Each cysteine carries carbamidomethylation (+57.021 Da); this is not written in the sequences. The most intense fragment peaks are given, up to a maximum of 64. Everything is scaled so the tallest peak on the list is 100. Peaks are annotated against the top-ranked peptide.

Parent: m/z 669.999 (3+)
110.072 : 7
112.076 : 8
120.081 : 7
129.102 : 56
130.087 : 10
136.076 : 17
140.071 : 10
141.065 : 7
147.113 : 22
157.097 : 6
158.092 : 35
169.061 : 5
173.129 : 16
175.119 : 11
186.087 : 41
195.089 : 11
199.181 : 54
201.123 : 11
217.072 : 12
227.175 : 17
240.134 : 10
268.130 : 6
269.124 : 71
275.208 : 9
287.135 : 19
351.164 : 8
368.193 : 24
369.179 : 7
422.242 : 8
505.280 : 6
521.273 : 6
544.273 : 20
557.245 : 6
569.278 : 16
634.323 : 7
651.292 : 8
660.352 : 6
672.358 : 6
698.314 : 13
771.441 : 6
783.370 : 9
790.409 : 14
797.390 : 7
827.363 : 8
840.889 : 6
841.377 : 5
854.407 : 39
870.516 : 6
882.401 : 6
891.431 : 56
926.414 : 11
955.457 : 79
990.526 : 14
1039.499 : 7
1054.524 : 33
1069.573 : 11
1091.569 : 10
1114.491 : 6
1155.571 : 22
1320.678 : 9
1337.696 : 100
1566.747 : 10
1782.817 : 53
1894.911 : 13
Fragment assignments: 147.113 y1, 275.208 y2, 783.370 y12++, 840.889 y13++, 1894.911 y15, 227.175 b2, 129.102 y1-H2O, 130.087 y1-NH3, 882.401 y14-H2O++, 199.181 a2
Interpretation: LLTDNDCRLEICTEKK
Confidence in the match: 90%
Not ruled out: -
Chemical formula: C82H142N24O30S2 | Source protein: glycerate dehydrogenase (BRADI_3g00330v3, A0A0Q3J335) | Position in protein: 32-47 | Taxon: Brachypodium distachyon | Neutral mass: 2006.975 Da | Order not fixed by the main ion series: N5-E14

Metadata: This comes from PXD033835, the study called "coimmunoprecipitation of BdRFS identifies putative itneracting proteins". Taxonomy: Brachypodium distachyon. Sample details: material: leaf; health: healthy; extract: co-immunoprecipitation eluate, in-gel trypsin digest. Digestion protease: trypsin. Acquisition instrument: Q Exactive HF. Charge deconvolution was applied to those fragments whose charge was readable.